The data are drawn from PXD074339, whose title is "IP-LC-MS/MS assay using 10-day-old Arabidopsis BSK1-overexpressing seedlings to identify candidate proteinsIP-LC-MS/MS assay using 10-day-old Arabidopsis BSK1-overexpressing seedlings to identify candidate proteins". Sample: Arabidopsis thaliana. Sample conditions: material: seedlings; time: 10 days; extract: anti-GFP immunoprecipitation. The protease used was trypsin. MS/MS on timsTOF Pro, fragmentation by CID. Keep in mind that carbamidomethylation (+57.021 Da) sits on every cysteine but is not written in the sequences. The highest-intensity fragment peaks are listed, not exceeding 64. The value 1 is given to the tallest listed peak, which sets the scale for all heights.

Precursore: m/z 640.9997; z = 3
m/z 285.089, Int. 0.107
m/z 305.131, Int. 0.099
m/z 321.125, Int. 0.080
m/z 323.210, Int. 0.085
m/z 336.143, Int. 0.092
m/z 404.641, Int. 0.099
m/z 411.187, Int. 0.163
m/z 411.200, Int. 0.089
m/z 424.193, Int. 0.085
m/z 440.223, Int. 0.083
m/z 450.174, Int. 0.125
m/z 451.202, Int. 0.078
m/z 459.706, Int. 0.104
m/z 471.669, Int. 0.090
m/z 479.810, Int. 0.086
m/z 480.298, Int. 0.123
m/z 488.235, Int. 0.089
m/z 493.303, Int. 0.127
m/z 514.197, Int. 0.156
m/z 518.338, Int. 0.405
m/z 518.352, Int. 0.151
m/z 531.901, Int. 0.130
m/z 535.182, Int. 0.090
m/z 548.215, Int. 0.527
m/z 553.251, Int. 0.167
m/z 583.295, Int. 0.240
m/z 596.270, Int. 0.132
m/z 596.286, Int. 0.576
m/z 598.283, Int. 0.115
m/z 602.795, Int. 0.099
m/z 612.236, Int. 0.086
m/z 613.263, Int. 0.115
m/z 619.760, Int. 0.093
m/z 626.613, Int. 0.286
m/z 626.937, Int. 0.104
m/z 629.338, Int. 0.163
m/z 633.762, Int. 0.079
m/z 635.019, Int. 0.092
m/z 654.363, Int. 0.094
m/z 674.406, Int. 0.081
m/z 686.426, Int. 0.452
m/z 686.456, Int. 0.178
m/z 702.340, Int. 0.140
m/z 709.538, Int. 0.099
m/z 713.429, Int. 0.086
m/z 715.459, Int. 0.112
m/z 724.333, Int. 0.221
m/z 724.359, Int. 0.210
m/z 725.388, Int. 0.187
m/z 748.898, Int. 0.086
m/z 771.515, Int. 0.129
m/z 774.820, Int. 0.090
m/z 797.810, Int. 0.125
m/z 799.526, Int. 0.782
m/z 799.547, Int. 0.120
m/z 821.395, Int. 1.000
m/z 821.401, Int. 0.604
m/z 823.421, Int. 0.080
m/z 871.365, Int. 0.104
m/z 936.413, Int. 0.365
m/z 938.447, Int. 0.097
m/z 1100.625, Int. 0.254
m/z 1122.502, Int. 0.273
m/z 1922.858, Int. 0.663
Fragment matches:
y5	596.270
y6	724.333
y7	821.395
y7^2	411.200
y8	936.413
y9	1122.502
y12^2	702.340
b4	518.338
b6	686.426
b7	799.526
b8^2	493.303
b9	1100.625
y8-H2O^2	459.706
b11-H2O^2	654.363
b13-NH3^2	748.898
a7	771.515
PALWD internal	583.295
Shortlist:
1. KYLLPALWDPQTSTCK | high, 90%
Mods: only the fixed ones | Chemical formula: C88H137N21O25S | Mass error: -2.2 ppm | Bonds covered: 7 of 15 | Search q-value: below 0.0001 | Neutral mass: 1919.977 Da | Order not shown by the fragments: K1-L4, P5-A6, T12-K16